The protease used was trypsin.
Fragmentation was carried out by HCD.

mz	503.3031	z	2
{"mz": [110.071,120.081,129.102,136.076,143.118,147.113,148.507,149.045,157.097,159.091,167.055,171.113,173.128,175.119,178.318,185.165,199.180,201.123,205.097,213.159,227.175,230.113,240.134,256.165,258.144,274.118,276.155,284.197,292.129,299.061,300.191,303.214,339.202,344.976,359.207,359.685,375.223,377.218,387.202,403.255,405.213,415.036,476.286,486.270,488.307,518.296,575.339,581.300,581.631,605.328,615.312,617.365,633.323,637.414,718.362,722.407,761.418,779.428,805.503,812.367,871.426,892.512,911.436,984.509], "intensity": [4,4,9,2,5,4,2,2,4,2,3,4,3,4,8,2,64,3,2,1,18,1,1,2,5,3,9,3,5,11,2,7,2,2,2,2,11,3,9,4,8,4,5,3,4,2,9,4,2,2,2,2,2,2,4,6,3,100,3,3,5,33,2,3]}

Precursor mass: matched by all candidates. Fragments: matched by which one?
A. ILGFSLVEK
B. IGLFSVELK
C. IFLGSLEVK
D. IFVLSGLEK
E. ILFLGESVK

Candidate A: ILGFSLVEK.

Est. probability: 0.99
Peak assignments:
779.428  y7
199.180  a2
892.512  y8
227.175  b2
375.223  y3
575.339  y5
129.102  y1-H2O
276.155  y2
405.213  internal LGFS
722.407  y6
292.129  internal GFS
143.118  internal LG-CO
258.144  y2-H2O
171.113  internal LG
488.307  y4
120.081  imm(F)
147.113  y1
201.123  internal SL
284.197  b3
173.128  internal SL-CO
274.118  internal GFS-H2O
761.418  y7-H2O
205.097  internal GF
518.296  b5
185.165  internal LV-CO
300.191  internal SLV
213.159  internal LV